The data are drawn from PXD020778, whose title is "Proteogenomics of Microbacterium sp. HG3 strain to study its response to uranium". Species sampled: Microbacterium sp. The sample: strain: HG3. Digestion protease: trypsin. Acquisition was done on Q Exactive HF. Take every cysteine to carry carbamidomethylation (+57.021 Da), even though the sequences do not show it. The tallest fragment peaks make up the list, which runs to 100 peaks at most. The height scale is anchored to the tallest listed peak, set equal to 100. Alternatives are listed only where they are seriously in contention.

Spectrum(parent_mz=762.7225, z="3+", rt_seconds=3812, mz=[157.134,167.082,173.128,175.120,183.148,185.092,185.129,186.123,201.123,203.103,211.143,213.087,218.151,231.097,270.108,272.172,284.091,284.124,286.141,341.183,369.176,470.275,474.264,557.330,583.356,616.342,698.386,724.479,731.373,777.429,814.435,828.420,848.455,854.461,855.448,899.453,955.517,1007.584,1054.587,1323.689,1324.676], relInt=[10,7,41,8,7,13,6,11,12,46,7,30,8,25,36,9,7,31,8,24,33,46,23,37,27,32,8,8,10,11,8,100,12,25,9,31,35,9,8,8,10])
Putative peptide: GLHEGVAIAFTYQAPDAAPTTR (0.90)
Formula: C102H156N28O32 | Calculated monoisotopic mass: 2285.1440 Da | Matched intensity: 35% | Bonds covered: 8 of 21 | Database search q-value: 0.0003 | Observed mass: 2285.146 Da | Residues the ladder does not order: G1-I8, F10-Q13, P19-T21
What each peak is: 175.120 is y1, 284.124 is internal-APD, 286.141 is internal-EGV, 341.183 is internal-AAPT, 474.264 is y4, 616.342 is y6, 731.373 is y7, 777.429 is b8, 828.420 is y8, 848.455 is b9, 899.453 is y9